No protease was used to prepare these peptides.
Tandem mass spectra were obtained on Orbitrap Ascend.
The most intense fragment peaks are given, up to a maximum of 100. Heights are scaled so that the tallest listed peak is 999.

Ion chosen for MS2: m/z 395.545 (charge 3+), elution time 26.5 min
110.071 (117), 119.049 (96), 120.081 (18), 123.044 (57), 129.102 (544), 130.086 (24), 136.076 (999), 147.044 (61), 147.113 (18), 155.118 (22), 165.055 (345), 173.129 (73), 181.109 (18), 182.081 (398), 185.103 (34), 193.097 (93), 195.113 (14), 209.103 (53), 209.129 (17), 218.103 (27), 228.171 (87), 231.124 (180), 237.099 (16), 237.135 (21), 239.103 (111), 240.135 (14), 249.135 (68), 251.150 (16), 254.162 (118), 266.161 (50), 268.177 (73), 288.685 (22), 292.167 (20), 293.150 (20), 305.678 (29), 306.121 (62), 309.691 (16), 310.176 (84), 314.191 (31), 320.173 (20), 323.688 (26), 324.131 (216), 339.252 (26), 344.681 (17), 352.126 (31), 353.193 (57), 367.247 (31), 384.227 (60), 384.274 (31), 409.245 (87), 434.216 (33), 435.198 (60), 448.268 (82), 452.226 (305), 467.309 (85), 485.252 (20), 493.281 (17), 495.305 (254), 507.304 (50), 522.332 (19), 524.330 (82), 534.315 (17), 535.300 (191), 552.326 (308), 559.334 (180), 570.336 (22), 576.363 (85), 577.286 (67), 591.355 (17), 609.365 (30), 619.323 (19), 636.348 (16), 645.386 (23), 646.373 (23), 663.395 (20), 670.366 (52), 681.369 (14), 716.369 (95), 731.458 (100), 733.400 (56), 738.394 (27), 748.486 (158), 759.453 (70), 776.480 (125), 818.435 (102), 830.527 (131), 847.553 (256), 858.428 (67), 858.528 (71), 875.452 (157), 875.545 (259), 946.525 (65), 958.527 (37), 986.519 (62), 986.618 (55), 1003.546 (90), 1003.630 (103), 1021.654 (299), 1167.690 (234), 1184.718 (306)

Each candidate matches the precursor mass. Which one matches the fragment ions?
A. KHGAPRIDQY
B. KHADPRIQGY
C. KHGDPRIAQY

Best fit: B

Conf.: very strong, 99%
Assignments: 136.076 (immonium Y), 182.081 (y1), 552.326 (internal PRIQG), 452.226 (b4), 495.305 (internal PRIQ), 324.131 (internal HAD), 110.071 (immonium H), 239.103 (y2), 716.369 (y6-NH3), 1003.546 (b9), 249.135 (b2-NH3), 946.525 (b8), 986.519 (b9-NH3), 435.198 (b4-NH3), 353.193 (b6++), 733.400 (y6), 266.161 (b2), 434.216 (b4-H2O), 367.247 (internal PRI), 218.103 (b4-NH3++), 320.173 (b3-NH3), 619.323 (y5-NH3), 344.681 (b6-NH3++), 636.348 (y5)
Probable co-eluting peptide: KRYKSIVKY (3+), giving 310.176 (y2), 409.245 (y3), 448.268 (b3), 522.332 (y4), 576.363 (b4), 609.365 (y5), 663.395 (b5), 776.480 (b6), 875.545 (b7)